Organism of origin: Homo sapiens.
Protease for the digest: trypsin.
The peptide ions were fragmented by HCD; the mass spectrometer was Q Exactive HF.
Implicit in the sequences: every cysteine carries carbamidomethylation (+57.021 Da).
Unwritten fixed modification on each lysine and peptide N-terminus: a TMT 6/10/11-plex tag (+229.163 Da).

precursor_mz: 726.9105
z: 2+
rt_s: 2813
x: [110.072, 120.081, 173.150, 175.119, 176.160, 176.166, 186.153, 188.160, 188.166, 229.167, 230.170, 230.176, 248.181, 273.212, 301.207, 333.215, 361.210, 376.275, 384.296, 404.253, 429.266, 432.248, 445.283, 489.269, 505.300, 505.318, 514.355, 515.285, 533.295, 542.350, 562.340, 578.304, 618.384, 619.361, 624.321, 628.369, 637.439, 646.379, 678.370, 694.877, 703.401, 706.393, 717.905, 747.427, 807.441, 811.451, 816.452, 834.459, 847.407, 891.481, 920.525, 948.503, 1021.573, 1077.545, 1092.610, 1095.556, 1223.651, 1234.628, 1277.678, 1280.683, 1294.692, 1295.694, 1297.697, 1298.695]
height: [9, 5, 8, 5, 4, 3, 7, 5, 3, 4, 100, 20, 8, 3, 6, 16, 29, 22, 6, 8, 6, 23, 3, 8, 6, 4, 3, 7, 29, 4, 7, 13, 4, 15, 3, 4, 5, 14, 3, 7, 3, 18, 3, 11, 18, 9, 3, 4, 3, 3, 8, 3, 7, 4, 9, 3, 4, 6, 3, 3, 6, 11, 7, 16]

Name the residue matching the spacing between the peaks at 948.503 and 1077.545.
With a residue mass of 129.043, glutamate (E) matches the gap of 129.042.

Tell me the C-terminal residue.
Residue: lysine (K).

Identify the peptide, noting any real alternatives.
MATLTSGGEK (prob. 0.99)

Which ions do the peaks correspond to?
tag ion (230.170) | a1 (333.215) | b1 (361.210) | y1 (376.275) | a2 (404.253) | b2 (432.248) | a3 (505.300) | y2 (505.318) | b3-H2O (515.285) | b3 (533.295) | y3 (562.340) | a4 (618.384) | y4 (619.361) | b4-H2O (628.369) | b4 (646.379) | y5 (706.393) | precursor-H2O²⁺ (717.905) | b5 (747.427) | y6 (807.441) | b6-H2O (816.452) | b6 (834.459) | b7 (891.481) | y7 (920.525) | b8 (948.503) | y8 (1021.573) | b9 (1077.545) | y9 (1092.610)

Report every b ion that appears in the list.
b1, b2, b3, b4, b5, b6, b7, b8 and b9.

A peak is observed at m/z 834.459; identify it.
It is b6 at m/z 834.459: the first 6 residues (MATLTS), charge 1+.